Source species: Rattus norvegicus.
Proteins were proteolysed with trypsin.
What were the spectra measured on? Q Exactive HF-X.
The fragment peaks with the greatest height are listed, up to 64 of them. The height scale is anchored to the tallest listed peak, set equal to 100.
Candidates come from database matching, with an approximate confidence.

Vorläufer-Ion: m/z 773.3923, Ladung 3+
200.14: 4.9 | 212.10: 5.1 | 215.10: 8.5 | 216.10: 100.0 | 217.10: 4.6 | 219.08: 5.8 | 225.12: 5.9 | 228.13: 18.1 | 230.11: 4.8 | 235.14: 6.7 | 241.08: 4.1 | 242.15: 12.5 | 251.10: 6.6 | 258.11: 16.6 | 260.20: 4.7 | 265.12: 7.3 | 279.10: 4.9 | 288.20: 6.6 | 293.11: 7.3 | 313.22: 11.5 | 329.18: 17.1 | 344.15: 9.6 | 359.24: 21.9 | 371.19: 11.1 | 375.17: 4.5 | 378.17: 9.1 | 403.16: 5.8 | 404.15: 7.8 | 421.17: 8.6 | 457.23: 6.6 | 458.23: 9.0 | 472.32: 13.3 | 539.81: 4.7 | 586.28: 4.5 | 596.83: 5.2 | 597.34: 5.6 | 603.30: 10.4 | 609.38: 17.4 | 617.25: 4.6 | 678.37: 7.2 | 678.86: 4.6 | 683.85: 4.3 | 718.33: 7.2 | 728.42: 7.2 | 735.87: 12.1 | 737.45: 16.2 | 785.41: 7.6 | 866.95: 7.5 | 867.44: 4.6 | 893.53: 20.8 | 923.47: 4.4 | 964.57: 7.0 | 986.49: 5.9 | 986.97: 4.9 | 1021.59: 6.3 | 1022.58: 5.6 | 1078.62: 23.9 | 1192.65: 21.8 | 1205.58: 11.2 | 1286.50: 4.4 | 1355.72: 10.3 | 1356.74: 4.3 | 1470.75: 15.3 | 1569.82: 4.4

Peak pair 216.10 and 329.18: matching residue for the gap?
Taking the difference yields 113.08, in agreement with leucine or isoleucine (L/I), residue mass 113.08.

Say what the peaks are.
288.20: y2 +LR, 359.24: y3 +A, 472.32: y4 +I, 609.38: y5 +H, 737.45: y6 +Q, 893.53: y8 +GV, 964.57: y9 +A, 1021.59: y10 +G, 1078.62: y11 +G, 539.81: y11++, 1192.65: y12 +N, 596.83: y12++, 1355.72: y13 +Y, 678.37: y13++, 1470.75: y14 +D, 735.87: y14++, 1569.82: y15 +V, 785.41: y15++, 866.95: y16++ +Y, 216.10: b2 +SQ, 329.18: b3 +I, 586.28: b5 +QE, 986.49: y18-H2O++, 986.97: y18-NH3++, 242.15: QI internal, 258.11: QE internal, 279.10: DY internal, 371.19: IQE internal, 403.16: QEY-H2O internal, 421.17: QEY internal

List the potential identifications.
SQIQEYVDYNGGAGVQHIALR
ID confidence: very strong

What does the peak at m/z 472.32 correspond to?
Peak at m/z 472.32, assigned y4: the last 4 residues (IALR), charge 1+.

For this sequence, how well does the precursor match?
The computed m/z is 773.3890; the error is therefore +4.3 ppm.